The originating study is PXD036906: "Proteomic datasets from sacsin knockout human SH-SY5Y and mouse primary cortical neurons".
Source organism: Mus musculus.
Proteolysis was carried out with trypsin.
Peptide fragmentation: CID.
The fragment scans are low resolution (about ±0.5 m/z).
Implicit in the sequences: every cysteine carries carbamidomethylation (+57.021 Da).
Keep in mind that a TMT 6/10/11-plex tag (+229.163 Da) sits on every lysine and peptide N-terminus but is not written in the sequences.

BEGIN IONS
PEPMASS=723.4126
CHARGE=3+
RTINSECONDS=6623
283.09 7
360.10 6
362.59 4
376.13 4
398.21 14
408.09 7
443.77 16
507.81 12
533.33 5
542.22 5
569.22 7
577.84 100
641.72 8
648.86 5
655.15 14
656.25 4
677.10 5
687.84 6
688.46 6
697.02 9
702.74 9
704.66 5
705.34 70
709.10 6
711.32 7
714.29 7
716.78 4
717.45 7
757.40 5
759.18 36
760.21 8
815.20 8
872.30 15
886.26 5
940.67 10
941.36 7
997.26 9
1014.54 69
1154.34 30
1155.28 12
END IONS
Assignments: y(6) (759.18), y(7) +L (872.30), y(10) +PGQ (1154.34), y(10)^2+ (577.84), y(11)^2+ +Q (641.72), y(12)^2+ +A (677.10), y(13)^2+ +C (757.40), b(3) +AQL (542.22), b(4) +L (655.15), b(5) +C (815.20), b(6) +A (886.26), b(6)^2+ (443.77), b(7)^2+ +Q (507.81), b(10)^2+ +PGQ (648.86), b(11)^2+ +L (705.34), b(15)^2+ (940.67), b(7)-NH3 or b(16)^2+ (997.26), b(4) M+1 (656.25), y(6) M+1 (760.21), y(10) M+1 (1155.28)
Best hit: AQLLCAQPGQLPFNIIR (prob. 90%)
Modifications: only the fixed ones | Molecular formula: C95[13C]4H163N26[15N]O25S | Theoretical neutral mass: 2167.2139 Da | Explained intensity: 66% | Bonds covered: 8 of 16 | Measured neutral mass: 2167.216 Da | Order not shown by the fragments: A1-L3, P8-Q10, P12-I15, I16-R17